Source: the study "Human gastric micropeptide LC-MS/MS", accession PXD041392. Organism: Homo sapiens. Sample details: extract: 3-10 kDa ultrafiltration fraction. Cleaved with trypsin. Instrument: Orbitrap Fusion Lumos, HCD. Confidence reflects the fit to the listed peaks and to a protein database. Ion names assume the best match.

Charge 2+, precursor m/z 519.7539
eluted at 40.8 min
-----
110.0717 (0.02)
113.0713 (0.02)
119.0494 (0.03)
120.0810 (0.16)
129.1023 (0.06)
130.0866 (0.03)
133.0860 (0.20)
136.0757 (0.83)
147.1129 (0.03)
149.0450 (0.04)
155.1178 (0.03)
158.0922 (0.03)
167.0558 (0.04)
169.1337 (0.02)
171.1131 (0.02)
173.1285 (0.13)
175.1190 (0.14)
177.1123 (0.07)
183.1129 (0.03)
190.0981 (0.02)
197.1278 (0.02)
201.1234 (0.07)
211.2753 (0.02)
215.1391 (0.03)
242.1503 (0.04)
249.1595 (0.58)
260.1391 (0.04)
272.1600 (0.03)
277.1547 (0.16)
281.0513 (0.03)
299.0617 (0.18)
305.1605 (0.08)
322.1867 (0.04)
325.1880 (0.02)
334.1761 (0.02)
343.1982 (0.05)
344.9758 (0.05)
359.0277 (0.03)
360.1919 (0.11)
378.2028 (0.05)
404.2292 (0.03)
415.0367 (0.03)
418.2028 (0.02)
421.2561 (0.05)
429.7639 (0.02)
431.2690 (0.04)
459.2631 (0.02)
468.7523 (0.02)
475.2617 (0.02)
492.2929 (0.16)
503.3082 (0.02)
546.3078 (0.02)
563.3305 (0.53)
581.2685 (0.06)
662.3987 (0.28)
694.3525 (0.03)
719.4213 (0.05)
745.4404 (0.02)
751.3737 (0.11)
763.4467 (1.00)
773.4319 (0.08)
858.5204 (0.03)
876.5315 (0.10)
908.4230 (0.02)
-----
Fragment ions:
175.1190 y1
418.2028 y3
581.2685 y4
694.3525 y5
751.3737 y6
158.0922 y1-17
113.0713 a1
260.1391 a2
334.1761 GLY internal
120.0810 imm F
136.0757 imm Y
Ranked matches:
1. (+26)-NFGLYNER | 0.75
Neutral mass: 1037.493 Da